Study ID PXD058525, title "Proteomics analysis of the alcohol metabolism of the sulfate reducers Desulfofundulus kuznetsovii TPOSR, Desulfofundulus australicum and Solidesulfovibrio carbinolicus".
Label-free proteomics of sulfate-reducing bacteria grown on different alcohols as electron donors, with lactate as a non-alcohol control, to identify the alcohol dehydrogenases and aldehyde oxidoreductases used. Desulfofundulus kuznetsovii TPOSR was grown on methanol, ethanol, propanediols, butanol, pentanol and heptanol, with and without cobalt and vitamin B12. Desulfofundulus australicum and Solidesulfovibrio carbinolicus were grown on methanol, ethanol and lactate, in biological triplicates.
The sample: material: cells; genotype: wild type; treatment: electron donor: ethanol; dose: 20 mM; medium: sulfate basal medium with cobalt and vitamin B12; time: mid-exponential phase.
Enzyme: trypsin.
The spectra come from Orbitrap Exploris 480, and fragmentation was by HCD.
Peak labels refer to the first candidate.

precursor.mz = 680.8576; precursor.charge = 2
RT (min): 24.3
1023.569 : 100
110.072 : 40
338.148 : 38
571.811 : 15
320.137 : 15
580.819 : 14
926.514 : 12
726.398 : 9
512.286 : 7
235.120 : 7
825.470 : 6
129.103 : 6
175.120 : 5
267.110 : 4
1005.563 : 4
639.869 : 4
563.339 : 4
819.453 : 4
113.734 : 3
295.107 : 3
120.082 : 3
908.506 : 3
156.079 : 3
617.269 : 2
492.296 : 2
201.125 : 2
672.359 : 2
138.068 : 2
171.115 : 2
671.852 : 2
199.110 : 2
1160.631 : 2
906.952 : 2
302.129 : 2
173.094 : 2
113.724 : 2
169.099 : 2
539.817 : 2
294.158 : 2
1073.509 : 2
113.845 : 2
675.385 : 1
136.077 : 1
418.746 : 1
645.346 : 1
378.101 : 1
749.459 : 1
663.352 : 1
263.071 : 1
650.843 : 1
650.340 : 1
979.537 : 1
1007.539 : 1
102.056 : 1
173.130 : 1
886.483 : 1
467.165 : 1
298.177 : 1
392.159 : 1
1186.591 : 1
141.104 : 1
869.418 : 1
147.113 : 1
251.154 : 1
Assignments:
175.120  y1 +R
492.296  y4 +GFL
563.339  y5 +A
726.398  y6 +Y
825.470  y7 +V
926.514  y8 +T
1023.569  y9 +P
512.286  y9^2
1160.631  y10 +H
580.819  y10^2
645.346  y11^2 +E
338.148  b3 +AEH
869.418  b8
1073.509  b10 +GF
1186.591  b11 +L
908.506  y8-18
1005.563  y9-18
571.811  y10-18^2
320.137  b3-18
173.094  a2
671.852  prec-18^2
171.115  int(PT-28)
173.130  int(TV-28)
199.110  int(PT)
201.125  int(TV)
235.120  int(HP)
267.110  int(EH)
298.177  int(PTV)
102.056  Imm-E
110.072  Imm-H
120.082  Imm-F
136.077  Imm-Y
672.359  prec-18^2 isotope
Putative peptide: AEHPTVYAGFLR (very high)
Mass error: +5.2 ppm
Explained intensity: 84%
Backbone bonds with an ion: 10 of 11
Protein match: Geranylgeranyl reductase (C3Y92_01515, A0A4P6HLP4)
Protein positions: 200-211